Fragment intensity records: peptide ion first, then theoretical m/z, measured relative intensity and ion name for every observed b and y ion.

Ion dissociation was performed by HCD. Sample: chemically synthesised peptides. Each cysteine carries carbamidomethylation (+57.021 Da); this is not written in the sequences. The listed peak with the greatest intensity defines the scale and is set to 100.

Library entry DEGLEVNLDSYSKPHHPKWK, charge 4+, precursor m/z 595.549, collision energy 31
BEGIN PEAKS
[147.113 16] [y1]
[245.077 73] [b2]
[302.098 72] [b3]
[333.192 12] [y2]
[415.182 12] [b4]
[503.925 6] [y12^3]
[529.306 9] [y8^2]
[544.225 14] [b5]
[558.340 33] [y4]
[572.822 13] [y9^2]
[579.634 19] [y14^3]
[612.657 11] [y15^3]
[643.293 8] [b6]
[654.354 18] [y10^2]
[655.671 28] [y16^3]
[693.365 14] [y17^3]
[697.870 48] [y11^2]
[712.373 28] [y18^3]
[755.383 100] [y12^2]
[755.387 100] [y19^3]
[811.926 44] [y13^2]
[868.947 90] [y14^2]
[918.481 34] [y15^2]
[929.510 16] [y7]
[983.003 24] [y16^2]
END PEAKS

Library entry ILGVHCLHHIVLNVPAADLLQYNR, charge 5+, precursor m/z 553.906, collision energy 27
BEGIN PEAKS
[175.119 4] [y1]
[226.616 2] [y3^2]
[227.175 4] [b2]
[284.197 1] [b3]
[289.162 7] [y2]
[290.646 4] [y4^2]
[347.188 3] [y5^2]
[383.265 1] [b4]
[394.218 1] [b10^3]
[452.225 41] [y3]
[464.936 1] [b12^3]
[502.950 7] [b13^3]
[532.280 1] [y9^2]
[534.282 10] [b9^2]
[535.973 3] [b14^3]
[568.324 1] [b15^3]
[580.284 58] [y4]
[580.807 49] [y10^2]
[590.824 11] [b10^2]
[592.003 1] [b16^3]
[630.341 1] [y11^2]
[640.358 21] [b11^2]
[654.024 1] [b18^3]
[680.355 1] [b6]
[693.368 18] [y5]
[696.900 21] [b12^2]
[753.922 100] [b13^2]
[793.438 1] [y14^2]
[793.439 1] [b7]
[803.456 53] [b14^2]
[806.452 6] [y6]
[851.982 1] [b15^2]
[887.501 4] [b16^2]
[921.479 6] [y7]
[923.019 1] [b17^2]
[930.498 2] [b8]
[980.533 19] [b18^2]
[992.516 9] [y8]
[1037.075 2] [b19^2]
[1063.553 5] [y9]
[1067.557 1] [b9]
[1160.606 1] [y10]
[1180.641 1] [b10]
[1279.709 1] [b11]
[1392.793 1] [b12]
[1605.905 1] [b14]
END PEAKS

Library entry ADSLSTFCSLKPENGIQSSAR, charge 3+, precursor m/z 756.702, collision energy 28
BEGIN PEAKS
[175.119 3] [y1]
[187.071 22] [b2]
[246.156 1] [y2]
[274.103 49] [b3]
[274.643 1] [y5^2]
[333.188 2] [y3]
[387.187 7] [b4]
[416.717 1] [y8^2]
[420.220 6] [y4]
[474.219 5] [b5]
[529.765 22] [y10^2]
[548.279 16] [y5]
[575.267 1] [b6]
[593.812 22] [y11^2]
[650.354 5] [y12^2]
[661.363 2] [y6]
[693.870 13] [y13^2]
[718.384 5] [y7]
[722.336 2] [b7]
[773.886 36] [y14^2]
[832.427 7] [y8]
[847.420 40] [y15^2]
[897.944 44] [y16^2]
[924.943 2] [b17^2]
[941.460 100] [y17^2]
[961.470 3] [y9]
[998.002 12] [y18^2]
[1041.518 19] [y19^2]
[1058.522 53] [y10]
[1082.482 1] [b10]
[1099.031 3] [y20^2]
[1186.617 5] [y11]
[1299.702 2] [y12]
[1386.734 2] [y13]
END PEAKS

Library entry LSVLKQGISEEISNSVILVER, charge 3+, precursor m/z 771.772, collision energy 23
BEGIN PEAKS
[175.119 8] [y1]
[201.123 9] [b2]
[300.192 9] [b3]
[304.162 25] [y2]
[403.230 28] [y3]
[413.276 11] [b4]
[508.790 2] [y9^2]
[516.314 42] [y4]
[528.308 9] [b10^2]
[541.371 4] [b5]
[565.332 3] [y10^2]
[592.830 78] [b11^2]
[629.398 75] [y5]
[629.854 1] [y11^2]
[649.372 23] [b12^2]
[669.429 6] [b6]
[692.888 20] [b13^2]
[694.375 2] [y12^2]
[726.451 5] [b7]
[728.466 43] [y6]
[737.891 2] [y13^2]
[749.909 9] [b14^2]
[793.425 28] [b15^2]
[794.433 6] [y14^2]
[815.499 41] [y7]
[839.535 21] [b8]
[842.959 7] [b16^2]
[886.973 2] [y16^2]
[899.501 9] [b17^2]
[926.567 7] [b9]
[929.541 47] [y8]
[951.021 8] [y17^2]
[956.044 3] [b18^2]
[1005.578 2] [b19^2]
[1007.563 8] [y18^2]
[1016.573 100] [y9]
[1055.609 12] [b10]
[1057.097 6] [y19^2]
[1100.613 4] [y20^2]
[1129.658 18] [y10]
[1184.652 43] [b11]
[1258.700 4] [y11]
[1297.736 13] [b12]
[1384.768 4] [b13]
END PEAKS

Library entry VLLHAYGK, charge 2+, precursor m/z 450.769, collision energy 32
BEGIN PEAKS
[147.113 20] [y1]
[204.134 32] [y2]
[213.160 70] [b2]
[288.150 61] [y5^2]
[326.244 2] [b3]
[344.692 45] [y6^2]
[367.198 46] [y3]
[401.235 39] [y7^2]
[438.235 85] [y4]
[463.303 6] [b4]
[534.340 8] [b5]
[575.294 90] [y5]
[688.378 100] [y6]
[697.403 3] [b6]
[754.425 2] [b7]
[801.462 35] [y7]
END PEAKS

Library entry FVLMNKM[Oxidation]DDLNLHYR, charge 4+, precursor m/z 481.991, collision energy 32
BEGIN PEAKS
[175.119 28] [y1]
[238.124 30] [y3^2]
[247.144 55] [b2]
[294.666 17] [y4^2]
[338.182 55] [y2]
[351.688 17] [y5^2]
[360.228 4] [b3]
[408.230 25] [y6^2]
[440.884 5] [y10^3]
[465.743 11] [y7^2]
[475.241 100] [y3]
[478.898 13] [y11^3]
[522.578 24] [y12^3]
[523.257 20] [y8^2]
[560.273 34] [y13^3]
[588.325 49] [y4]
[593.296 4] [y14^3]
[596.774 17] [y9^2]
[605.312 3] [b5]
[612.294 1] [b10^2]
[660.822 23] [y10^2]
[669.315 5] [b11^2]
[702.368 55] [y5]
[717.843 35] [y11^2]
[783.364 22] [y12^2]
[815.452 17] [y6]
[839.906 4] [y13^2]
[930.479 12] [y7]
[1045.506 18] [y8]
[1192.542 10] [y9]
[1320.636 1] [y10]
END PEAKS

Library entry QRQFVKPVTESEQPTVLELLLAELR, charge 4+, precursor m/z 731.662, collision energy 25
BEGIN PEAKS
[175.119 9] [y1]
[288.203 18] [y2]
[301.187 1] [y5^2]
[357.729 4] [y6^2]
[414.271 4] [y7^2]
[417.246 42] [y3]
[477.253 3] [b12^3]
[488.283 100] [y4]
[519.939 5] [b13^3]
[535.334 4] [y9^2]
[585.972 12] [b15^3]
[601.367 94] [y5]
[607.338 4] [b10^2]
[618.995 11] [b16^3]
[650.854 3] [b11^2]
[656.690 31] [b17^3]
[659.362 6] [b5]
[683.919 8] [y12^2]
[699.704 53] [b18^3]
[714.451 52] [y6]
[737.399 31] [b19^3]
[775.093 17] [b20^3]
[779.405 50] [b13^2]
[787.457 2] [b6]
[812.788 6] [b21^3]
[827.535 29] [y7]
[878.455 19] [b15^2]
[920.507 2] [y16^2]
[927.989 56] [b16^2]
[956.578 23] [y8]
[984.531 17] [b17^2]
[1049.052 55] [b18^2]
[1069.662 15] [y9]
[1105.594 29] [b19^2]
[1162.136 9] [b20^2]
[1168.730 5] [y10]
[1366.830 3] [y12]
END PEAKS

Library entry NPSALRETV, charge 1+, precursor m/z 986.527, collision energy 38
BEGIN PEAKS
[212.103 97] [b2]
[370.172 100] [b4]
[483.256 61] [b5]
[504.278 52] [y4]
[639.357 57] [b6]
END PEAKS